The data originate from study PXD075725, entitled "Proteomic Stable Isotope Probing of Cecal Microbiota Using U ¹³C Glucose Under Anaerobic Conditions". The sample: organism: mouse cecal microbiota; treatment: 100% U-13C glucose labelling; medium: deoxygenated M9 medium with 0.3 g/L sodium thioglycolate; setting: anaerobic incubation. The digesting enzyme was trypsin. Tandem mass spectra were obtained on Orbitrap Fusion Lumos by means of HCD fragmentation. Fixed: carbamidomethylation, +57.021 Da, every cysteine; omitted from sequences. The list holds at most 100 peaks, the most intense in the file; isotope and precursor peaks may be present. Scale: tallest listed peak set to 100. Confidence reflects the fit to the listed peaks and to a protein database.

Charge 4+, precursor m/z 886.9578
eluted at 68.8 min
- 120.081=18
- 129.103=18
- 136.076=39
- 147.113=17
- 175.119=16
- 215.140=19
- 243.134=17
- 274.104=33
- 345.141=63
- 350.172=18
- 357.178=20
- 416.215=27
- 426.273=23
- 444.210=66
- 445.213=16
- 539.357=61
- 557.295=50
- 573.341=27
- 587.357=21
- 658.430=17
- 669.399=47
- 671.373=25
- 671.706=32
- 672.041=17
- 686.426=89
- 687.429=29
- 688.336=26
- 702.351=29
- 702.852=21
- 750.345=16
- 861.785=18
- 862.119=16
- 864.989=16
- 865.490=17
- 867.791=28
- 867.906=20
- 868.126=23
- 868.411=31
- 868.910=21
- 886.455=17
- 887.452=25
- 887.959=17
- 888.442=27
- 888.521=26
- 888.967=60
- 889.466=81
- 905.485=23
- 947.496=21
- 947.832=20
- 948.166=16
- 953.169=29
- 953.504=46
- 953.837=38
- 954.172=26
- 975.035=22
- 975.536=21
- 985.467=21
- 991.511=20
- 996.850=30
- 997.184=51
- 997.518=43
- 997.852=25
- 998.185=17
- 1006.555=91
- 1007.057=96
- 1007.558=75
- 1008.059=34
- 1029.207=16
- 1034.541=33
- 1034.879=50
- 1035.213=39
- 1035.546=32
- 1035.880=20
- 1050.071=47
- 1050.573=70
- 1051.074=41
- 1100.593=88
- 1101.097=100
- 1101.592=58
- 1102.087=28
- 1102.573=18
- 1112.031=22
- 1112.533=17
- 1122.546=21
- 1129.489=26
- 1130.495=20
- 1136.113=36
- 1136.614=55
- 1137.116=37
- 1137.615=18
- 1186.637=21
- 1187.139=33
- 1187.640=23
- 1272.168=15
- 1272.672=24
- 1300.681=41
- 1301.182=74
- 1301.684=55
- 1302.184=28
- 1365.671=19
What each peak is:
y1 +K	147.113
y15^2+	864.989
y17^2+ +PW	1006.555
y17^3+	671.373
y18^2+ +S	1050.071
y19^2+ +T	1100.593
y20^2+ +A	1136.113
y21^2+ +T	1186.637
y23^2+ +GN	1272.168
y24^2+ +G	1300.681
y27^3+ +GSI	953.169
y28^3+ +M	996.850
y29^3+ +L	1034.541
b3 +ASD	274.104
b4 +A	345.141
b5 +V	444.210
b6 +L	557.295
b7 +M	688.336
y1-18	129.103
a5	416.215
int(ATSP)	357.178
Imm-Y	136.076
b5 M+1	445.213
y17^3+ M+1	671.706
y17^3+ M+2	672.041
y15^2+ M+1	865.490
y27^3+ M+1	953.504
y27^3+ M+2	953.837
y27^3+ M+3	954.172
y28^3+ M+1	997.184
y28^3+ M+2	997.518
y28^3+ M+3	997.852
y17^2+ M+1	1007.057
y17^2+ M+2	1007.558
y17^2+ M+3	1008.059
y29^3+ M+1	1034.879
y29^3+ M+2	1035.213
y29^3+ M+3	1035.546
y18^2+ M+1	1050.573
y18^2+ M+2	1051.074
y19^2+ M+1	1101.097
y19^2+ M+2	1101.592
y19^2+ M+3	1102.087
y20^2+ M+1	1136.614
y20^2+ M+2	1137.116
y20^2+ M+3	1137.615
y21^2+ M+1	1187.139
y21^2+ M+2	1187.640
y23^2+ M+1	1272.672
y24^2+ M+1	1301.182
y24^2+ M+2	1301.684
y24^2+ M+3	1302.184
Leading candidate: ASDAVLMGSIGGNTATSPWYQLEPSKRPEAGLLK [near certain, 99%]
Molecular formula: C156H250N42O50S
Monoisotopic mass: 3543.8032 Da
Precursor error: -0.3 ppm
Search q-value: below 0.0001
Stretches of unproven order: A1-D3, G8-I10, G12-N13, P18-W19, Y20-L33